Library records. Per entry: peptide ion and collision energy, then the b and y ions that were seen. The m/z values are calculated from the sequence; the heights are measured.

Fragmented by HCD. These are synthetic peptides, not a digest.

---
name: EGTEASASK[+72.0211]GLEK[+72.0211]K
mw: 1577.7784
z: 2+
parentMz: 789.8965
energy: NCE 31
mzs: [1091.5942, 933.5251, 1004.5623, 1162.6313, 347.2289, 646.3770, 476.2715, 147.1128, 846.4931, 288.1190, 187.0713, 589.3555, 1291.6740, 417.1616, 488.1987, 575.2308, 646.2679, 1392.7217, 990.4374, 733.2999, 696.8644, 1232.5641, 502.7848]
intensities: [100, 66, 53, 53, 52, 51, 29, 25, 24, 23, 19, 12, 12, 11, 5, 3, 2, 2, 1, 1, 1, 1, 1]
ion: ["y9", "y7", "y8", "y10", "y2", "y5", "y3", "y1", "y6", "b3", "b2", "y4", "y11", "b4", "b5", "b6", "b7", "y12", "b10", "b8", "y12^2", "b12", "y8^2"]

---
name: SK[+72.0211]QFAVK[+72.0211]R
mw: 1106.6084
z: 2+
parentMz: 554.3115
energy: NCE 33
mzs: [820.4676, 692.4090, 288.1554, 545.3406, 375.2350, 175.1190, 416.2140, 474.3035, 563.2824, 510.7955, 634.3195, 273.1739, 1020.5837, 410.7374, 733.3879]
intensities: [100, 66, 37, 31, 15, 14, 14, 13, 2, 2, 1, 1, 1, 1, 1]
ion: ["y6", "y5", "b2", "y4", "y2", "y1", "b3", "y3", "b4", "y7^2", "b5", "y4^2", "y7", "y6^2", "b6"]

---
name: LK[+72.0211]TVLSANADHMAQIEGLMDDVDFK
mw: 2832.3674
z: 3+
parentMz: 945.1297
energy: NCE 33
mzs: [314.2074, 294.1812, 415.2551, 1039.4764, 1168.5190, 409.2082, 147.1128, 1281.6031, 869.3710, 508.2766, 1480.6989, 623.3035, 738.3304, 1260.5909, 1160.5328, 1103.9908, 514.3235, 1210.0670, 1611.7393, 1353.6831, 312.1554, 874.9028, 982.4550, 1409.6617, 1024.9563, 1060.4749, 1748.7982, 1552.7788, 1863.8252]
intensities: [100, 74, 51, 44, 33, 31, 25, 24, 22, 22, 20, 20, 19, 18, 18, 15, 12, 9, 9, 8, 7, 7, 7, 7, 6, 5, 4, 3, 2]
ion: ["b2", "y2", "b3", "y9", "y10", "y3", "y1", "y11", "y7", "y4", "y13", "y5", "y6", "y23^2", "y21^2", "y20^2", "b4", "y22^2", "y14", "b12", "y5^2", "y15^2", "y8", "y12", "y18^2", "y19^2", "y15", "b14", "y16"]

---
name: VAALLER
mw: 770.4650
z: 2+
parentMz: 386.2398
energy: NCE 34
mzs: [175.1190, 601.3668, 672.4039, 171.1128, 417.2456, 530.3297, 242.1499, 304.1616, 265.6685]
intensities: [100, 71, 52, 45, 24, 23, 9, 8, 1]
ion: ["y1", "y5", "y6", "b2", "y3", "y4", "b3", "y2", "y4^2"]

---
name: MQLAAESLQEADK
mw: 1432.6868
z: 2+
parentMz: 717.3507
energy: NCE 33
mzs: [147.1128, 260.1064, 333.1768, 262.1397, 1174.5950, 1061.5110, 844.4233, 990.4738, 373.1904, 919.4367, 972.4819, 790.3941, 462.2195, 444.2275]
intensities: [100, 90, 89, 63, 44, 41, 32, 31, 28, 25, 24, 22, 16, 10]
ion: ["y1", "b2", "y3", "y2", "y11", "y10", "b8", "y9", "b3", "y8", "b9", "y7", "y4", "b4"]

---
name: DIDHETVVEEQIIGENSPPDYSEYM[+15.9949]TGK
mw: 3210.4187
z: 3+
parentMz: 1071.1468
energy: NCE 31
mzs: [652.2792, 909.4312, 1303.5511, 704.8332, 1295.5750, 1038.4739, 810.3629, 1206.4983, 1408.6591, 711.2944, 1521.7432, 1167.5165, 452.2173, 610.2467, 1390.5831, 648.2911, 305.1819, 994.4186, 615.2807, 831.3553, 519.7405, 584.2618, 954.9447, 229.1183, 204.1343, 147.1128, 1022.9620, 854.4072, 1707.8071, 744.3232, 1109.4456, 761.3752, 911.4287, 1504.6261, 481.2041, 1908.8822, 455.2193, 1690.6901, 1454.1293, 603.7528, 1201.5388, 1803.7742, 958.9327, 344.1452]
intensities: [100, 44, 40, 32, 29, 26, 23, 19, 19, 17, 17, 16, 14, 13, 13, 12, 12, 10, 10, 10, 10, 9, 9, 7, 7, 5, 5, 5, 4, 4, 4, 4, 3, 3, 3, 3, 3, 3, 1, 1, 1, 1, 1, 1]
ion: ["y11^2", "b8", "y11", "b12^2", "b11", "b9", "b7", "y10", "b12", "b6", "b13", "b10", "y4", "b5", "y12", "b11^2", "y3", "y8", "y5", "y7", "b9^2", "b10^2", "b17^2", "b2", "y2", "y1", "y18^2", "b15^2", "b15", "y6", "y9", "b13^2", "b16^2", "y13", "b4", "b17", "b8^2", "y15", "b25^2", "y10^2", "y21^2", "y16", "y17^2", "b3"]

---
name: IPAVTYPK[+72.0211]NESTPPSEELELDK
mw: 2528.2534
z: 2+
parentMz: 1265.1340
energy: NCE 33
mzs: [1156.5732, 282.1812, 211.1441, 1884.9073, 617.3505, 1059.5204, 482.2973, 381.2496, 1344.6530, 504.2664, 375.2238, 1257.6208, 262.1397, 1587.7384, 147.1128, 645.3607, 1473.6956, 942.9573, 875.4357]
intensities: [100, 22, 16, 14, 13, 12, 11, 11, 11, 11, 9, 9, 7, 7, 7, 6, 6, 6, 4]
ion: ["y10", "b3", "b2", "y16", "y5", "y9", "b5", "b4", "y12", "y4", "y3", "y11", "y2", "y14", "y1", "b6", "y13", "y16^2", "y7"]

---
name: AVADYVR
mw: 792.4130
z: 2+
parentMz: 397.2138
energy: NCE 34
mzs: [623.3148, 437.2507, 175.1190, 171.1128, 552.2776, 274.1874, 722.3832, 242.1499]
intensities: [100, 60, 35, 23, 22, 4, 4, 1]
ion: ["y5", "y3", "y1", "b2", "y4", "y2", "y6", "b3"]

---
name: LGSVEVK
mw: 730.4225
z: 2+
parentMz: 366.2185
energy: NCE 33
mzs: [618.3457, 147.1128, 258.1448, 246.1812, 357.2133, 171.1128]
intensities: [100, 23, 20, 14, 6, 4]
ion: ["y6", "y1", "b3", "y2", "b4", "b2"]

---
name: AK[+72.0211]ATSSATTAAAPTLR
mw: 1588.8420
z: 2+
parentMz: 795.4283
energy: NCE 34
mzs: [1318.6962, 272.1605, 1247.6591, 1146.6113, 901.5101, 1059.5793, 486.3035, 972.5472, 343.1976, 175.1190, 557.3406, 800.4625, 628.3777, 699.4148, 288.2030]
intensities: [100, 79, 73, 65, 61, 58, 47, 46, 39, 32, 28, 27, 20, 17, 6]
ion: ["y14", "b2", "y13", "y12", "y9", "y11", "y4", "y10", "b3", "y1", "y5", "y8", "y6", "y7", "y2"]

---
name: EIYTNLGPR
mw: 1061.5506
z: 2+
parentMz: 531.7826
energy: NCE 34
mzs: [820.4312, 657.3679, 556.3202, 329.1876, 329.1932, 442.2773, 175.1190, 272.1717, 243.1339, 933.5153, 410.7192, 406.1973]
intensities: [100, 60, 43, 36, 36, 21, 19, 13, 12, 2, 1, 1]
ion: ["y7", "y6", "y5", "y6^2", "y3", "y4", "y1", "y2", "b2", "y8", "y7^2", "b3"]